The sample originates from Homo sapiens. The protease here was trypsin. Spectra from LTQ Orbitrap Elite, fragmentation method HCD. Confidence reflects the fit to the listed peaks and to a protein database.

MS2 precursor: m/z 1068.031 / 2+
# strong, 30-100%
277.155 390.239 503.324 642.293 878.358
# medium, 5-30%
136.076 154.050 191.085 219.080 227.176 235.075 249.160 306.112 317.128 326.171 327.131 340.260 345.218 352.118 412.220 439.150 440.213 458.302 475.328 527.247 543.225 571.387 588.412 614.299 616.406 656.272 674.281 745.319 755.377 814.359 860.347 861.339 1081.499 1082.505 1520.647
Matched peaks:
y3 +M(+15.99)AD: 352.12
y4 +S: 439.15
y8: 878.36
b2 +LY: 277.16
b3 +I: 390.24
b4 +L: 503.32
b5 +L: 616.41
y8-CH4SO: 814.36
y8-H2O: 860.35
y8-NH3: 861.34
a2: 249.16
a4: 475.33
a5: 588.41
int(M(+15.99)A-CO): 191.09
int(M(+15.99)A): 219.08
int(IL): 227.18
int(SM(+15.99)): 235.08
int(SM(+15.99)A): 306.11
int(C(+57.02)GV): 317.13
int(PLD): 326.17
int(PDN): 327.13
int(ILL): 340.26
int(PDNL): 440.21
int(PDNLS): 527.25
int(PLDC(+57.02)G): 543.23
int(PLDC(+57.02)GV): 642.29
int(PDNLSM(+15.99)): 674.28
imm. Y: 136.08
Top hit: LYILLPLDC(+57.02)GVPDNLSM(+15.99)AD (confidence 0.90)
PTMs: carbamidomethylation on C9 and oxidation on M17; Intensity explained: 84%; Bond coverage: 7 of 18; From protein: Stimulator of interferon genes protein (STING1, Q86WV6); Species: Homo sapiens; Neutral mass: 2134.047 Da; Specificity: one end was not made by the enzyme; Residues the ladder does not order: L1-Y2, P6-V11, P12-L15, M17-D19